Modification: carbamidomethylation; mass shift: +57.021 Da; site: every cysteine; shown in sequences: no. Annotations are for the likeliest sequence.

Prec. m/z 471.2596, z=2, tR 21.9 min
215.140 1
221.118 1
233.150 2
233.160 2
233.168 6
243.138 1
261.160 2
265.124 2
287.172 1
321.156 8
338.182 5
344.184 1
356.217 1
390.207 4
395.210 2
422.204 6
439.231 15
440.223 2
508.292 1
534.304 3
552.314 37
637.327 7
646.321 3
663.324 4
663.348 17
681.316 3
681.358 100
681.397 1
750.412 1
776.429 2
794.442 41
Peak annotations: 338.182 -> y2, 439.231 -> y3, 552.314 -> y4, 681.358 -> y5, 794.442 -> y6, 261.160 -> b2, 390.207 -> b3, 321.156 -> y2-NH3, 422.204 -> y3-NH3, 534.304 -> y4-H2O, 663.348 -> y5-H2O, 776.429 -> y6-H2O, 233.168 -> a2, 215.140 -> internal LT, 344.184 -> internal ELT, 356.217 -> internal LEL
Suggested sequence: FLELTYR
Probability correct: 0.99
Monoisotopic mass: 940.5018 Da
Error: +3.0 ppm
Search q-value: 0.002
Measured neutral mass: 940.505 Da

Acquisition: Enzymatic digestion was performed using trypsin. Instrument: timsTOF Pro.